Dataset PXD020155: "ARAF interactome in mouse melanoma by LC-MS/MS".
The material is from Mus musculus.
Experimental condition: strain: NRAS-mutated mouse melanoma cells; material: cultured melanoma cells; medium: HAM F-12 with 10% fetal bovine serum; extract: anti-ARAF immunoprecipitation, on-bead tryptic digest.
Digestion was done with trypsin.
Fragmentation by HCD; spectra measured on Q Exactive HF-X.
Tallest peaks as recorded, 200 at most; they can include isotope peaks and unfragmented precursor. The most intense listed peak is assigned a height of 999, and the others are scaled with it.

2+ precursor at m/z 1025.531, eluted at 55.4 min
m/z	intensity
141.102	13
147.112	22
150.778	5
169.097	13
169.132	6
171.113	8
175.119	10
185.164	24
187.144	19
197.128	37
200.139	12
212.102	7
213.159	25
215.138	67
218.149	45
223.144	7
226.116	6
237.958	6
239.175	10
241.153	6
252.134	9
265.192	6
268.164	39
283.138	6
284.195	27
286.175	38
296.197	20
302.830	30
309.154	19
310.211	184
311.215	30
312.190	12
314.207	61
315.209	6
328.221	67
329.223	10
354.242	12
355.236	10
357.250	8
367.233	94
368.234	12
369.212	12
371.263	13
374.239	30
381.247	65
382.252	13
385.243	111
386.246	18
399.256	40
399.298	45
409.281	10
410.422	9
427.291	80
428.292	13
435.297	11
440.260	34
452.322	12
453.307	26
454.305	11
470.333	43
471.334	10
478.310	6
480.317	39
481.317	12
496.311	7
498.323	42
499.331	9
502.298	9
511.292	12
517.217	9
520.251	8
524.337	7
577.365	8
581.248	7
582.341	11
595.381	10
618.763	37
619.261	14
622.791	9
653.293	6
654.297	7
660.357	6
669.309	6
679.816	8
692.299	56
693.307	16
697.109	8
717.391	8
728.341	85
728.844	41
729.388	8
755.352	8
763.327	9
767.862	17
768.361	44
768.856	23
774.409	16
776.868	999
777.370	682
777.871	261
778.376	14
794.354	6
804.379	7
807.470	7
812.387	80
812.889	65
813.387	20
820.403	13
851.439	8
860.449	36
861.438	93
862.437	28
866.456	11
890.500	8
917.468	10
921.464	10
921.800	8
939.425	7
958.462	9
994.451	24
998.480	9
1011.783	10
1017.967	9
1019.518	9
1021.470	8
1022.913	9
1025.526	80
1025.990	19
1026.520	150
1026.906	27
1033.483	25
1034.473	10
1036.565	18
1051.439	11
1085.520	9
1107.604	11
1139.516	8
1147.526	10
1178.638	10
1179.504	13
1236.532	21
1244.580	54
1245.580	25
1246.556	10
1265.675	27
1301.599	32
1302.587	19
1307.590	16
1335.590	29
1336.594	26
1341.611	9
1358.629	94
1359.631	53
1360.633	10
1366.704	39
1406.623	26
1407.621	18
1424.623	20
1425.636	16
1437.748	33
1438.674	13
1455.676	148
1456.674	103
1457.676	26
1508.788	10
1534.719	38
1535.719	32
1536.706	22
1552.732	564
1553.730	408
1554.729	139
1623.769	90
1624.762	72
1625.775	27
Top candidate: LTLVAPPGGPNGDSGGGTQGVAK, 0.99
Mods: none; Theoretical neutral mass: 2049.0491 Da; Matched intensity: 79%; Bond coverage: 17 of 22; From protein: Ubinuclein-1 (Ubn1, Q4G0F8); Location: 965-987; Protein's organism: Mus musculus
Fragment annotation: 141.102 (AP-28 internal) | 147.112 (y(1)) | 169.097 (AP internal) | 171.113 (VA internal) | 185.164 (LV-28 internal) | 187.144 (a(2)) | 197.128 (b(2)-18) | 200.139 (y(2)-18) | 212.102 (PN internal) | 213.159 (LV internal) | 215.138 (b(2)) | 218.149 (y(2)) | 252.134 (PPG internal) | 268.164 (VAP internal) | 284.195 (LVA internal) | 296.197 (TLV-18 internal) | 309.154 (PPGG internal) | 310.211 (b(3)-18) | 311.215 (b(3)-18 isotope) | 314.207 (TLV internal) | 315.209 (TLV internal isotope) | 328.221 (b(3)) | 329.223 (b(3) isotope) | 374.239 (y(4)) | 381.247 (LVAP internal) | 382.252 (LVAP internal isotope) | 385.243 (TLVA internal) | 386.246 (TLVA internal isotope) | 399.298 (a(4)) | 409.281 (b(4)-18) | 427.291 (b(4)) | 428.292 (b(4) isotope) | 470.333 (a(5)) | 471.334 (a(5) isotope) | 480.317 (b(5)-18) | 481.317 (b(5)-18 isotope) | 498.323 (b(5)) | 499.331 (b(5) isotope) | 502.298 (y(5)) | 520.251 (PPGGPN internal) | 577.365 (b(6)-18) | 595.381 (b(6)) | 622.791 (y(14)(2+)) | 679.816 (y(16)(2+)) | 717.391 (y(8)) | 728.341 (y(17)(2+)) | 728.844 (y(17)(2+) isotope) | 767.862 (y(18)-18(2+)) | 768.361 (y(18)-17(2+)) | 768.856 (y(18)-17(2+) isotope) | 774.409 (y(9)) | 776.868 (y(18)(2+)) | 777.370 (y(18)(2+) isotope) | 777.871 (y(18)(2+) 2nd isotope) | 778.376 (y(18)(2+) 3rd isotope) | 812.387 (y(19)(2+)) | 812.889 (y(19)(2+) isotope) | 813.387 (y(19)(2+) 2nd isotope) | 861.438 (y(10)) | 862.437 (y(10) isotope) | 958.462 (y(11)-18) | 1025.526 (p(2+)) | 1033.483 (y(12)) | 1147.526 (y(13)) | 1244.580 (y(14)) | 1245.580 (y(14) isotope) | 1301.599 (y(15)) | 1341.611 (y(16)-17) | 1358.629 (y(16)) | 1359.631 (y(16) isotope) | 1360.633 (y(16) 2nd isotope) | 1455.676 (y(17)) | 1456.674 (y(17) isotope) | 1457.676 (y(17) 2nd isotope) | 1534.719 (y(18)-18) | 1535.719 (y(18)-18 isotope) | 1552.732 (y(18)) | 1553.730 (y(18) isotope) | 1554.729 (y(18) 2nd isotope) | 1623.769 (y(19)) | 1624.762 (y(19) isotope) | 1625.775 (y(19) 2nd isotope)